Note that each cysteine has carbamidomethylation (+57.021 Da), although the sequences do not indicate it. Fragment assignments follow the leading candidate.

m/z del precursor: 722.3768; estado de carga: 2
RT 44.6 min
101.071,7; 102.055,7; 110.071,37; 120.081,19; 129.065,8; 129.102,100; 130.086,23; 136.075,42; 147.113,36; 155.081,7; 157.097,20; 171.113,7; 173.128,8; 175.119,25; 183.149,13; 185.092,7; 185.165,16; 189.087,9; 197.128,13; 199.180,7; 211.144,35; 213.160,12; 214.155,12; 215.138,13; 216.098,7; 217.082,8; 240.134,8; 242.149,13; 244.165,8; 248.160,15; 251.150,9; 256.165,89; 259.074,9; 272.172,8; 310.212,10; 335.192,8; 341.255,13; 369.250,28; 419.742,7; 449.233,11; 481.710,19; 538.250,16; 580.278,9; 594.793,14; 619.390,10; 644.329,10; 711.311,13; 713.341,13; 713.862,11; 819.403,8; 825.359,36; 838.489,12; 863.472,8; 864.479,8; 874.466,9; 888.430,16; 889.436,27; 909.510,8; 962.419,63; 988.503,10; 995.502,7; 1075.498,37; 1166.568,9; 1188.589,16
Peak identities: 147.113 (y1) | 248.160 (y2) | 335.192 (y3) | 449.233 (y4) | 580.278 (y5) | 711.311 (y6) | 825.359 (y7) | 962.419 (y8) | 481.710 (y8(2+)) | 1075.498 (y9) | 538.250 (y9(2+)) | 1188.589 (y10) | 594.793 (y10(2+)) | 644.329 (y11(2+)) | 157.097 (b2) | 256.165 (b3) | 369.250 (b4) | 619.390 (b6) | 864.479 (b8) | 995.502 (b9) | 130.086 (y1-NH3) | 129.102 (a2) | 341.255 (a4) | 713.862 (p-NH3(2+)) | 185.165 (internal VI-CO) | 189.087 (internal ST) | 213.160 (internal VI) | 251.150 (internal LH) | 110.071 (imm H)
Possible identities:
  GVVILHNMMNSTK: secure
Modified residues: none | Formula: C61H106N18O18S2 | Calculated mass: 1442.7374 Da | Precursor error: +1.1 ppm | Explained intensity: 62% | From protein: UNC-45/Cro1/She4 central domain-containing protein (A0A7M7G5Z9) | Precursor neutral mass: 1442.739 Da | Residues the ladder does not order: G1-V2

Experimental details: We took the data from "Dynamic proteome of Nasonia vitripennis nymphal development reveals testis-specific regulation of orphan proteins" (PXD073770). Source organism: Nasonia vitripennis. Enzymatic digestion was performed using trypsin. Spectrometer: Q Exactive HF.